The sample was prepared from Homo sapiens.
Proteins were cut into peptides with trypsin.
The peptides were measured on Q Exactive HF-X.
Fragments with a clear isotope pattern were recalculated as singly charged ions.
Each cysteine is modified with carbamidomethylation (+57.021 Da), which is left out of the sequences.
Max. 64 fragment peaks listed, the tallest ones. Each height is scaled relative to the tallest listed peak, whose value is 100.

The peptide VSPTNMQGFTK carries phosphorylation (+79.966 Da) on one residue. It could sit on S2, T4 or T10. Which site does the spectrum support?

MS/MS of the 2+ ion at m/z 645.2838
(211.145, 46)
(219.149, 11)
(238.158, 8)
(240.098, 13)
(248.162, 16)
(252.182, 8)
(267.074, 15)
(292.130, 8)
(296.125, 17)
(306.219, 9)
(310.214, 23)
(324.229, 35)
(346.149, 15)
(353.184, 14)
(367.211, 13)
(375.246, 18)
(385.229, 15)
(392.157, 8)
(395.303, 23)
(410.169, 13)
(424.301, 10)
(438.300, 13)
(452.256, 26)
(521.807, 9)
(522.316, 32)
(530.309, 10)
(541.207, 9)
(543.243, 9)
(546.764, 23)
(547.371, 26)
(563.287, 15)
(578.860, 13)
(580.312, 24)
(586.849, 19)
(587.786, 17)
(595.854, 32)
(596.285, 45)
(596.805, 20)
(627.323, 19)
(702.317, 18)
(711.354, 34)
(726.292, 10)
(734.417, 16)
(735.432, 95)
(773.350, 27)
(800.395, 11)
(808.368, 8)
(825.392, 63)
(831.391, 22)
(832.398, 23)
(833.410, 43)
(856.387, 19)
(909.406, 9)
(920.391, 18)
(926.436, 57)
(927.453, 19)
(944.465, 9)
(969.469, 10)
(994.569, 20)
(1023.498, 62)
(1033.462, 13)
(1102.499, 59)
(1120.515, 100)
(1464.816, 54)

Ion(s) b2 at 267.074, y8 at 926.436 and y9 at 1023.498: match for S2, no match for T4. Agreement with y7 at 825.392, y8 at 926.436 and y9 at 1023.498 is found for S2 but not for T10. The site of modification is S2; the peptide is VS[Phospho]PTNMQGFTK.

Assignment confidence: almost certain
Explained peaks: 248.162 = y2; 267.074 = b2; 452.256 = y4; 546.764 = y10-H3PO4^2+; 563.287 = y5-NH3; 580.312 = y5; 711.354 = y6; 808.368 = y7-NH3; 825.392 = y7; 909.406 = y8-NH3; 926.436 = y8; 1023.498 = y9